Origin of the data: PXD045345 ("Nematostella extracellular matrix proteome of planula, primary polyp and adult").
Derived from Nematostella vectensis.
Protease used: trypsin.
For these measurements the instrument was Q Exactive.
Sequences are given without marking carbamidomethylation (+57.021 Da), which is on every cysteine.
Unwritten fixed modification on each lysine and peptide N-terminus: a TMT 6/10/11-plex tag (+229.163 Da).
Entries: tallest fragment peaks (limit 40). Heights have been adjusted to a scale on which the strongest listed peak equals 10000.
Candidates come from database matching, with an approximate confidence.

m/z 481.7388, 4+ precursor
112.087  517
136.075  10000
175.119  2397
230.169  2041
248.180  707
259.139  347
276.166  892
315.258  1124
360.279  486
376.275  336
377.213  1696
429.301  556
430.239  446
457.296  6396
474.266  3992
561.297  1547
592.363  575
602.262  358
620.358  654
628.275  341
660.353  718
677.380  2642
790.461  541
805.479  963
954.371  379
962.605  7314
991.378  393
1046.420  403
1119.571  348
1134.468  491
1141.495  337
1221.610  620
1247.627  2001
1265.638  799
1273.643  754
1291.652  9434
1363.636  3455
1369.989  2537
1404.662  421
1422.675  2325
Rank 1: INYGLVTYGDSPTTR and a calcium ion in place of two protons (+37.947 Da), position not fixed by the fragments (strong)
Protein match: VWFA domain-containing protein (NEMVEDRAFT_v1g207953, A7S7E3)
Measured neutral mass: 1922.926 Da
Annotation:
- 136.075: immonium Y
- 457.296: b2
- 474.266: y4
- 1363.636: b10
- 677.380: b4
- 175.119: y1
- 230.169: intact tag
- 377.213: y3
- 561.297: y5
- 315.258: a1
- 276.166: y2
- 660.353: b4-NH3
- 620.358: b3
- 592.363: a3
- 429.301: a2
- 790.461: b5
- 112.087: immonium R-NH3
- 1134.468: y10
- 259.139: y2-NH3